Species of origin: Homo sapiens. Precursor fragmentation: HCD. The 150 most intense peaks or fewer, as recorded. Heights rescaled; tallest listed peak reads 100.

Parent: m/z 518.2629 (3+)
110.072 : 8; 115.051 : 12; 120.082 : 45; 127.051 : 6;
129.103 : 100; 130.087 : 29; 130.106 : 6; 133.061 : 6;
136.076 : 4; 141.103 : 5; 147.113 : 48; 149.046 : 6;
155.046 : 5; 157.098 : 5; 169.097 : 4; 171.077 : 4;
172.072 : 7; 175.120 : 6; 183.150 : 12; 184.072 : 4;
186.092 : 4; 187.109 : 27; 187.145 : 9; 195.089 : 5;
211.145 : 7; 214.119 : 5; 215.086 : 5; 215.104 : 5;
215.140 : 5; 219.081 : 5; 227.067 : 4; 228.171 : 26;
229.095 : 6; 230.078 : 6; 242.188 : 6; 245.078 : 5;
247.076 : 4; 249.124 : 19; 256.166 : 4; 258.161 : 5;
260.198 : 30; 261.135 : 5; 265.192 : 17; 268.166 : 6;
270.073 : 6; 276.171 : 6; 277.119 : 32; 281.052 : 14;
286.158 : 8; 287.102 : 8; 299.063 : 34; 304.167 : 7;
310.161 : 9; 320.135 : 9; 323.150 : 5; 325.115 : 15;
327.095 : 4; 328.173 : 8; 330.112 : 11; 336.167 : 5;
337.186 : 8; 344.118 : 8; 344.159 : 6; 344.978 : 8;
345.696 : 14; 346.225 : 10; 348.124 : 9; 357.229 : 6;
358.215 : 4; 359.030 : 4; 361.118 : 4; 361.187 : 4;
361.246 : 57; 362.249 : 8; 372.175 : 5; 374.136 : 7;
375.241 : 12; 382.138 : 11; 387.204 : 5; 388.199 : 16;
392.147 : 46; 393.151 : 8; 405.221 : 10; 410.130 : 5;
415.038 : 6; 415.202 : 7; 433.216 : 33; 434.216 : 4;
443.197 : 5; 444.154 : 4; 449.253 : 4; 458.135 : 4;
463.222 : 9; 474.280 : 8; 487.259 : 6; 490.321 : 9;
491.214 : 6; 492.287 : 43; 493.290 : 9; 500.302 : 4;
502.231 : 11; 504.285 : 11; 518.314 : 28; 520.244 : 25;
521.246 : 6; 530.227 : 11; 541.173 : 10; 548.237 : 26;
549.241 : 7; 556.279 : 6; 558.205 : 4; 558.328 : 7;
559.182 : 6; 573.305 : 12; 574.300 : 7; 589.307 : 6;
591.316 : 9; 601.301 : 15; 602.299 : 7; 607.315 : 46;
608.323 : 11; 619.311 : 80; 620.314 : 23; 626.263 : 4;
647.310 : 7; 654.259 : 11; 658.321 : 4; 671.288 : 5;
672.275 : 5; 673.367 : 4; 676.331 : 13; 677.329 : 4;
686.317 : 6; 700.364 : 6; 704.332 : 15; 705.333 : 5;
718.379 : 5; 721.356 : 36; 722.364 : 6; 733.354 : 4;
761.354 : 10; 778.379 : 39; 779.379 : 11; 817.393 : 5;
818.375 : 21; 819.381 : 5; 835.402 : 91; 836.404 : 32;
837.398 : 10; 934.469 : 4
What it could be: {"VKFEDVGGNDMTLK": "99%"}
Mods: none
Calculated mass: 1551.7603 Da
Matched intensity: 66%
Bond coverage: 12 of 13
Protein: Nuclear valosin-containing protein-like (NVL, O15381)
Neutral mass: 1551.767 Da
Assignments:
115.051	internal GG
120.082	Imm-F
129.103	y1-H2O
130.087	y1-NH3
130.106	y1-H2O 13C
147.113	y1
157.098	internal VG
172.072	internal GN
187.109	internal DV-CO
187.145	internal TL-CO
211.145	b2-NH3
214.119	internal VGG
215.104	internal DV
215.140	internal TL
219.081	internal DM-CO
227.067	internal ED-H2O
228.171	b2
229.095	internal GGN
230.078	internal ND
242.188	y2-H2O
245.078	internal ED
247.076	internal DM
249.124	internal FE-CO
260.198	y2
276.171	internal KF
277.119	internal FE
287.102	internal GND
310.161	b5++
330.112	internal DMT-H2O
348.124	internal DMT
357.229	b3-H2O
358.215	b3-NH3
361.118	internal NDM
361.246	y3
362.249	y3 13C
374.136	internal FED-H2O
375.241	b3
392.147	internal FED
393.151	internal FED 13C
474.280	y4-H2O
487.259	b4-NH3
491.214	internal FEDV
492.287	y4
493.290	y4 13C
504.285	b4
520.244	internal KFED
521.246	internal KFED 13C
589.307	y5-H2O
591.316	a5
601.301	b5-H2O
602.299	b5-H2O 13C
607.315	y5
608.323	y5 13C
619.311	b5
620.314	b5 13C
700.364	b6-H2O
704.332	y6-NH3
705.333	y6-NH3 13C
718.379	b6
721.356	y6
722.364	y6 13C
761.354	y7-NH3
778.379	y7
779.379	y7 13C
817.393	y8-H2O
818.375	y8-NH3
819.381	y8-NH3 13C
835.402	y8
836.404	y8 13C
934.469	y9